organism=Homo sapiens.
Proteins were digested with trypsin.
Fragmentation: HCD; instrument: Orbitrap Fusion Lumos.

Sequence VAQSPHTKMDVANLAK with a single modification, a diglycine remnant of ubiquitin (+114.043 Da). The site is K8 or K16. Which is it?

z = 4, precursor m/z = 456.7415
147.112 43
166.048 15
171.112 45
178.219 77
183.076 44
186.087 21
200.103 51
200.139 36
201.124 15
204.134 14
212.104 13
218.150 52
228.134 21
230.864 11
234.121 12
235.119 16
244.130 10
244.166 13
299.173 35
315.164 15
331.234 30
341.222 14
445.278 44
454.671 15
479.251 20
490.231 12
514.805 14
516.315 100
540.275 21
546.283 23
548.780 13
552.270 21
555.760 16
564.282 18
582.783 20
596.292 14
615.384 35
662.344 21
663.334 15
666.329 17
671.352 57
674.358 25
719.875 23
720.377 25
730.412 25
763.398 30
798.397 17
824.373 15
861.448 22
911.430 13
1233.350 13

Answer: K8 (VAQSPHTK[+114.0429]MDVANLAK). Localization to K8 is in line with y1+ at 147.112, y2+ at 218.150 and y5+ at 516.315; localization to K16 is not.

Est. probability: 99%
Fragment assignments: 516.32 (y5+), 671.35 (y11++), 218.15 (y2+), 200.10 (int(AQ)), 171.11 (b2+), 445.28 (y4+), 147.11 (y1+), 200.14 (y2-H2O+), 615.38 (y6+), 299.17 (b3+), 763.40 (y13++), 331.23 (y3+), 720.38 (y12++ 13C), 730.41 (y7+), 719.88 (y12++), 861.45 (y8+), 228.13 (int(NL)), 186.09 (int(AN)), 662.34 (y11-H2O++), 235.12 (int(PH)), 201.12 (y2-NH3+), 824.37 (int(PHTK[+114.0429]MD)), 596.29 (b10-H2O++)